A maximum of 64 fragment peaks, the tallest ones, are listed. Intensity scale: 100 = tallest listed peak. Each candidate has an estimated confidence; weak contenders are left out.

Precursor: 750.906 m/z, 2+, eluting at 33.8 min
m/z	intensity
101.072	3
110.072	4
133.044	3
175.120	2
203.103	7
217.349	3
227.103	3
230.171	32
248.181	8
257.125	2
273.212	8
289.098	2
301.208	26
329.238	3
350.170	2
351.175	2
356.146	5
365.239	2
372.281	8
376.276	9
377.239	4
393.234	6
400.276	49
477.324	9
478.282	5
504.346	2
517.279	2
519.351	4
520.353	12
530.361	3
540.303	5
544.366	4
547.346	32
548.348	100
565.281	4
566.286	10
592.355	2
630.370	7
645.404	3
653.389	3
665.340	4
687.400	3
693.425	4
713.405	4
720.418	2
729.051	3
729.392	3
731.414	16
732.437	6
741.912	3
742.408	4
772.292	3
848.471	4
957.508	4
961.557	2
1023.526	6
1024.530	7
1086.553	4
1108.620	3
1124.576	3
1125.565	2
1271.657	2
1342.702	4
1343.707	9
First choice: [TMT6plex]-FTPEEYEK[TMT6plex] 85%
Modifications: a TMT 6/10/11-plex tag on the N-terminus and a TMT 6/10/11-plex tag on K8
Elemental formula: C64[13C]8H107N11[15N]2O21
Bond coverage: 3 of 7
Order not shown by the fragments: P3-E7
Peak labels:
101.072	3	none
110.072	4	none
133.044	3	none
175.120	2	none
203.103	7	none
217.349	3	none
227.103	3	none
230.171	32	cleaved tag
248.181	8	none
257.125	2	none
273.212	8	none
289.098	2	none
301.208	26	none
329.238	3	none
350.170	2	none
351.175	2	none
356.146	5	none
365.239	2	none
372.281	8	none
376.276	9	y1+
377.239	4	b1+
393.234	6	none
400.276	49	none
477.324	9	none
478.282	5	b2+
504.346	2	none
517.279	2	none
519.351	4	none
520.353	12	none
530.361	3	none
540.303	5	none
544.366	4	none
547.346	32	a3+
548.348	100	none
565.281	4	none
566.286	10	none
592.355	2	none
630.370	7	none
645.404	3	none
653.389	3	none
665.340	4	none
687.400	3	none
693.425	4	none
713.405	4	none
720.418	2	none
729.051	3	none
729.392	3	none
731.414	16	none
732.437	6	none
741.912	3	parent-H2O++
742.408	4	parent-H2O++ M+1
772.292	3	none
848.471	4	none
957.508	4	none
961.557	2	none
1023.526	6	y6+
1024.530	7	y6+ M+1
1086.553	4	none
1108.620	3	none
1124.576	3	y7+
1125.565	2	none
1271.657	2	none
1342.702	4	none
1343.707	9	none

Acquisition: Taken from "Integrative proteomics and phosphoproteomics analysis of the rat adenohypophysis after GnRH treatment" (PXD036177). Sample organism: Rattus norvegicus. Experimental condition: material: adenohypophysis; multiplexed conditions: negative control and GnRH (gonadorelin) treated. The proteins underwent trypsin digestion. Data were collected with HCD fragmentation on Q Exactive HF.